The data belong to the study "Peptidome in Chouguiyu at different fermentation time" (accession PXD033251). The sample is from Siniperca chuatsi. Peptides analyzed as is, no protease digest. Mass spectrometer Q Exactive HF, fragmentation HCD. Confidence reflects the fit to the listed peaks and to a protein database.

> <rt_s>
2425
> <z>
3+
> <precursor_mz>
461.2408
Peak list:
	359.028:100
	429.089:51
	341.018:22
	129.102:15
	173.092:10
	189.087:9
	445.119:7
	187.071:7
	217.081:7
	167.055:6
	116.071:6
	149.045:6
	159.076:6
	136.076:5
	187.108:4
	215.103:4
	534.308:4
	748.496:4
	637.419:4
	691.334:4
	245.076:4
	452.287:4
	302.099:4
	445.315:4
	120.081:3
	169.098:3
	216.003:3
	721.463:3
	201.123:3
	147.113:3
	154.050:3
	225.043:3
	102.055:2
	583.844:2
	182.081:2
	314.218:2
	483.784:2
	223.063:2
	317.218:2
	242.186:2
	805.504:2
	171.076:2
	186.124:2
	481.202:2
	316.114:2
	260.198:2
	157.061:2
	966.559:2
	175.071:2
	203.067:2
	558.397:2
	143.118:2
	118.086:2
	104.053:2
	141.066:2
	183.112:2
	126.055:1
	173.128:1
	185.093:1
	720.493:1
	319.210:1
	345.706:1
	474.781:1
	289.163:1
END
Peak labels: 260.20: y2; 317.22: y3; 445.32: y4; 558.40: y5; 721.46: y6; 215.10: b2; 242.19: y2-H2O; 187.11: a2; 102.06: immonium E; 104.05: immonium M; 136.08: immonium Y
Top candidate: VDADEMYLKGKL
Confidence: strong, 90%
Not ruled out: n/a
Modified residues: none
Formula: C61H100N14O20S
Monoisotopic mass: 1380.6959 Da
Intensity explained: 9%
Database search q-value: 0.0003
Precursor neutral mass: 1380.701 Da
Residues the ladder does not order: V1-D2, A3-M6, K11-L12